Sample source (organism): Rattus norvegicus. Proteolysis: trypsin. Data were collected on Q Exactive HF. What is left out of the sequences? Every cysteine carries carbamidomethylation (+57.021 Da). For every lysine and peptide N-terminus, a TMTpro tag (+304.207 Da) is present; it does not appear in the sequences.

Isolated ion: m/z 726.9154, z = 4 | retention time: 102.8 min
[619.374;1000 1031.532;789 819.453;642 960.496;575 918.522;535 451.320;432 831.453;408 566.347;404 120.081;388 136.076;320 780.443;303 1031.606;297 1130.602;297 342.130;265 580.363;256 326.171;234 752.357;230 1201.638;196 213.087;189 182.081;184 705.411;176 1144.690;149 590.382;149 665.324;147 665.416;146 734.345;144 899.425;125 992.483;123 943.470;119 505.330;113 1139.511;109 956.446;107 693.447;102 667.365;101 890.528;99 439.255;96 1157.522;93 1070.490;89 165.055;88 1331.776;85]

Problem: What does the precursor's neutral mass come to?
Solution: With 1.00728 as the proton mass, (m/z − 1.00728) × 4 = 2903.632 Da.

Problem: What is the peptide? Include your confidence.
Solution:
#1 TAIDNVLIQSDVPIDLLDVDK | 99%

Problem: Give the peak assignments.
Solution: int(PID) at 326.171, int(PIDL) at 439.255, y1 at 451.320, y2 at 566.347, b3 at 590.382, y3 at 665.416, int(PIDLLD) at 667.365, b4 at 705.411, y4 at 780.443, b5 at 819.453, a6 at 890.528, b6 at 918.522, b7 at 1031.606, b8 at 1144.690, y9 at 1331.776

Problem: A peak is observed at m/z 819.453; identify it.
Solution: For m/z 819.453, the assignment is b5: the first 5 residues (TAIDN), charge 1+.

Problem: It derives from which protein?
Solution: Bardet-Biedl syndrome 7 protein homolog (Bbs7, Q66H90), residues 402 to 422 (not unique: other genes encoding it, 1).